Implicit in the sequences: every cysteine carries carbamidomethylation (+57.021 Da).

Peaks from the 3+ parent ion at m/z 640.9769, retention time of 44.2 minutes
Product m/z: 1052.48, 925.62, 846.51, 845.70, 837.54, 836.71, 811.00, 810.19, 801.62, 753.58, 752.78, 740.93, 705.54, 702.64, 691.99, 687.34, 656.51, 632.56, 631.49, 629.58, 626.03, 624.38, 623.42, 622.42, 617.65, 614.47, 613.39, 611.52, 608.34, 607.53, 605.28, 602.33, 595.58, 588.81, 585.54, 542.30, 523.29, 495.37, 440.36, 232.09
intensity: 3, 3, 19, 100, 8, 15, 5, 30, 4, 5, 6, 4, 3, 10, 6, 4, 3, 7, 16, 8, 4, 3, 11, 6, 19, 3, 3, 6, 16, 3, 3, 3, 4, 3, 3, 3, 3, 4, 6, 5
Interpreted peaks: 687.34: y7, 595.58: y11 2+, 702.64: y13 2+ +IT, 810.19: y15 2+ +NT, 845.70: y16 2+ +A, 925.62: y17 2+ +C, 232.09: b2 +AC, 631.49: b6, 836.71: y16-H2O 2+, 617.65: b11 2+ or y17 3+, 632.56: b6 iso1
Best match: ACANTITAE[Methyl]CKPGDTIGK (40%) or ACANTITAECK[Methyl]PGDTIGK (30%) or ACANTITAECKPGD[Methyl]TIGK (15%)
Neutral mass: 1919.909 Da

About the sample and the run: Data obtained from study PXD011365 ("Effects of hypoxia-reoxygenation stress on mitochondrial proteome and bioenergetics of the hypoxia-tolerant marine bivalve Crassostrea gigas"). The origin of the sample is Magallana gigas. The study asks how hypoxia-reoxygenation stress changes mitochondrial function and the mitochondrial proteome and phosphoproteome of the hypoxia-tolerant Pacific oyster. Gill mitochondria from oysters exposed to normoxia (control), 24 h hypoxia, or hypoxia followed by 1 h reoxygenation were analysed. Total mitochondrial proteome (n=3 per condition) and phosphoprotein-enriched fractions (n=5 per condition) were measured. Conditions of this sample: material: gill mitochondria; extract: phosphoprotein-enriched mitochondrial proteins. The digest was prepared with trypsin. Precursor fragmentation: CID. The fragment scans are low resolution (about ±0.5 m/z).